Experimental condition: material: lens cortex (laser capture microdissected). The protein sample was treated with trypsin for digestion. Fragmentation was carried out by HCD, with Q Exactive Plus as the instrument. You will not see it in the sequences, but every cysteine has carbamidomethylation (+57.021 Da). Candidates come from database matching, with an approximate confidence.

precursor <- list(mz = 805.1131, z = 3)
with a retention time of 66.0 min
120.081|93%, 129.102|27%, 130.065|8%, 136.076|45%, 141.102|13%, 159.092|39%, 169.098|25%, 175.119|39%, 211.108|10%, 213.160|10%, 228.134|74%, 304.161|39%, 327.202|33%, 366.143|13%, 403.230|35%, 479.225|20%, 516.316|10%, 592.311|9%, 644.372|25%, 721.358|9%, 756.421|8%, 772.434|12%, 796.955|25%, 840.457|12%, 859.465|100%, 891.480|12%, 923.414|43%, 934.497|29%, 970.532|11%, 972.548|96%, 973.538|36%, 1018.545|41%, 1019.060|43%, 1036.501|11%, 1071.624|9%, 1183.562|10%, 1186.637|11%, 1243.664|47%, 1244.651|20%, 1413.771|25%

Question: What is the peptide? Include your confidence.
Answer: VQVLTAGSLMGLGDVISQQLVER, probability 99%

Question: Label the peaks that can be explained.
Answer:
175.119  y1+
211.108  b2-NH3+
213.160  int VL
228.134  b2+
304.161  y2+
327.202  b3+
403.230  y3+
516.316  y4+
644.372  y5+
756.421  b8+
772.434  y6+
859.465  y7+
972.548  y8+
1071.624  y9+
1186.637  y10+
1243.664  y11+
1413.771  y13+